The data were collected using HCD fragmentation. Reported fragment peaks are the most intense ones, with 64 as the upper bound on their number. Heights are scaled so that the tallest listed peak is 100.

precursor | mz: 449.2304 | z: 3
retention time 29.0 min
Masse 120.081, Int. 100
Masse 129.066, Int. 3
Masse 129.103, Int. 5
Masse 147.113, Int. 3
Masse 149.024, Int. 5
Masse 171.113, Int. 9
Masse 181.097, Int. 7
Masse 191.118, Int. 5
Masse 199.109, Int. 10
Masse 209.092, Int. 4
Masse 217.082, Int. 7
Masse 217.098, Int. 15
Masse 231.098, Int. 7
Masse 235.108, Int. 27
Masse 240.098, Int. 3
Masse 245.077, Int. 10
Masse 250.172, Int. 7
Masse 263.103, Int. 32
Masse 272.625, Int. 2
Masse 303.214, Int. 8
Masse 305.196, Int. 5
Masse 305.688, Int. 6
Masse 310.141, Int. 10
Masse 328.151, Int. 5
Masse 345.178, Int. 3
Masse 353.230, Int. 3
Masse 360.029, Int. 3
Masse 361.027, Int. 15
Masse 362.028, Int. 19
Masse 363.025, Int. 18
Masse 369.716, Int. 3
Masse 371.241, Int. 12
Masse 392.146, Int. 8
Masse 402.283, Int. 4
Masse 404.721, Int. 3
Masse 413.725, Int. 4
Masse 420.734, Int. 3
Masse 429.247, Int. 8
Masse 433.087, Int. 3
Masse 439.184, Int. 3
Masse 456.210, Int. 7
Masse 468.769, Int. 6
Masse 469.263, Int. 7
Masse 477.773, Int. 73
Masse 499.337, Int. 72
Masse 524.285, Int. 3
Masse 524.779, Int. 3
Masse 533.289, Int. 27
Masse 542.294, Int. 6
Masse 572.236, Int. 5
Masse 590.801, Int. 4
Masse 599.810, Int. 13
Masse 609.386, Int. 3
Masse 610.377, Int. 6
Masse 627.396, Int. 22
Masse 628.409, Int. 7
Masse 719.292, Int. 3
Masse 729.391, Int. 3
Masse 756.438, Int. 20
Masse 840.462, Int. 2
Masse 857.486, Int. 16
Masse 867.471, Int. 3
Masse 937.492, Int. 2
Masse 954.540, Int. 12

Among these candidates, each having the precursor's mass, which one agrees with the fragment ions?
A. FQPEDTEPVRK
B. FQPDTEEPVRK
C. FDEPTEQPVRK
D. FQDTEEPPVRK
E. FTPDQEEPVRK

Selected: C, FDEPTEQPVRK. The number of matched b and y ions is 6 for A, 6 for B, 16 for C, 6 for D and 6 for E.

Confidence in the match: confident
Peaks accounted for: imm F (120.081); y1-H2O (129.103); y1 (147.113); PT-CO internal (171.113); PT-H2O internal (181.097); PT internal (199.109); DE-CO internal (217.082); TE internal (231.098); a2 (235.108); DE internal (245.077); y4^2 (250.172); b2 (263.103); y2 (303.214); y5-NH3^2 (305.688); EPT-H2O internal (310.141); EPT internal (328.151); PVR internal (353.230); y6-H2O^2 (369.716); b3 (392.146); y3 (402.283); y7-NH3^2 (420.734); y7^2 (429.247); PTEQ internal (456.210); y8-H2O^2 (468.769); y8-NH3^2 (469.263); y8^2 (477.773); y4 (499.337); y9-H2O^2 (533.289); y9^2 (542.294); b5-H2O (572.236); y10-H2O^2 (590.801); y10^2 (599.810); y5 (627.396); b6 (719.292); y6 (756.438); y7-NH3 (840.462); y7 (857.486); y8 (954.540)